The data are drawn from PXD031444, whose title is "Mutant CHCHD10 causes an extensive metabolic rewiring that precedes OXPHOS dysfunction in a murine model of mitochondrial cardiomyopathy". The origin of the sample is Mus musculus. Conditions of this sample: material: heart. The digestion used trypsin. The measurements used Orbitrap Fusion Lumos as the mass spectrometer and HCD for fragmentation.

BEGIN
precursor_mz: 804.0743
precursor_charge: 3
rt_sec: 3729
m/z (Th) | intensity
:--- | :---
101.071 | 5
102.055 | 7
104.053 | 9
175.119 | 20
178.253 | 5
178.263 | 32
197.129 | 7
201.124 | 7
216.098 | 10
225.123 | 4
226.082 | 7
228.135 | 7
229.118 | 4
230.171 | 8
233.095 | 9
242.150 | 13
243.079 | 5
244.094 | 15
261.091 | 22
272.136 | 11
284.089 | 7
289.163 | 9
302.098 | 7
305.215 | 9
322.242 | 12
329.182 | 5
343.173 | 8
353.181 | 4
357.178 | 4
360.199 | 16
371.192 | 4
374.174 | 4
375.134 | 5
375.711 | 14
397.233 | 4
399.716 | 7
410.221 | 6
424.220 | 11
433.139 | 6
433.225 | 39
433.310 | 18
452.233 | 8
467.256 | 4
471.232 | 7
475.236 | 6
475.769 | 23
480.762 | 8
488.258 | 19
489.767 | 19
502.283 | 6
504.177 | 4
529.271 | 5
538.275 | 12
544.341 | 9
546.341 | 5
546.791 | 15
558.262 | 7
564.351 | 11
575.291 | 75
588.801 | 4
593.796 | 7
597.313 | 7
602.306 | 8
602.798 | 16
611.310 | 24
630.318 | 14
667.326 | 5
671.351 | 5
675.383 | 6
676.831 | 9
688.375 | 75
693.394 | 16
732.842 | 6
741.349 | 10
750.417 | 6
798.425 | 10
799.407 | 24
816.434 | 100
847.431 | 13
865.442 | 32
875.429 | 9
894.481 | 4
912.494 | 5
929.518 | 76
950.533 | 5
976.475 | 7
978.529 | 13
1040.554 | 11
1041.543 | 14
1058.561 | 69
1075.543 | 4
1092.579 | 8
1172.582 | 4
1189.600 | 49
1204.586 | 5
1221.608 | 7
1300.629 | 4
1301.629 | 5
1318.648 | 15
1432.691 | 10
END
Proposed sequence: (+304.21)-KMEGDLNEMEIQLSQANR (95%)
Mods: a TMTpro tag on the N-terminus; Chemical formula: C93[13C]7H169N27[15N]2O35S2; Calculated monoisotopic mass: 2409.1953 Da; Precursor error: +2.4 ppm; Share of listed intensity explained: 86%; Cleavages seen: 17 of 17
Annotation: y7 at 816.434, y8 at 929.518, y5 at 575.291, y6 at 688.375, y9 at 1058.561, y10 at 1189.600, b5^2 at 433.225, b5 at 865.442, y7-NH3 at 799.407, b8^2 at 611.310, int ME at 261.091, y1 at 175.119, y4 at 488.258, b6^2 at 489.767, b1 at 433.310, b8-NH3^2 at 602.798, y3 at 360.199, b3 at 693.394, y11 at 1318.648, b7^2 at 546.791, int NE at 244.094, b4^2 at 375.711, y9-NH3 at 1041.543, b5-H2O at 847.431, b6 at 978.529, int IQ at 242.150, b7-NH3^2 at 538.275, b2 at 564.351, y9-H2O at 1040.554, y2-NH3 at 272.136, b5-H2O^2 at 424.220, b10^2 at 741.349, y12 at 1432.691, y7-H2O at 798.425, int SQ at 216.098, M immonium at 104.053, y2 at 289.163, int ME-CO at 233.095, b9^2 at 676.831, tag ion at 305.215, b8-H2O^2 at 602.306, b6-H2O^2 at 480.762, y3-NH3 at 343.173, b7 at 1092.579, int LN at 228.135, int LS at 201.124, y7-H2O^2 at 399.716, y4-NH3 at 471.232, int NE-H2O at 226.082, E immonium at 102.055, int EGD-H2O at 284.089, b8 at 1221.608, int EGD at 302.098, y5-NH3 at 558.262, b10-NH3^2 at 732.842, b3-H2O at 675.383, int MEGD at 433.139, b4 at 750.417, y11-NH3 at 1301.629, int NEM at 375.134, y8-NH3 at 912.494, y6-NH3 at 671.351, b8-NH3 at 1204.586, b2-H2O at 546.341, Q immonium at 101.071, int ME-H2O at 243.079, int QLS at 329.182, a6 at 950.533, int NEME at 504.177, int LNE at 357.178, b7-NH3 at 1075.543, y11-H2O at 1300.629, y10-NH3 at 1172.582, int EIQ at 371.192, int MEI at 374.174, int EIQ-H2O at 353.181, int DL at 229.118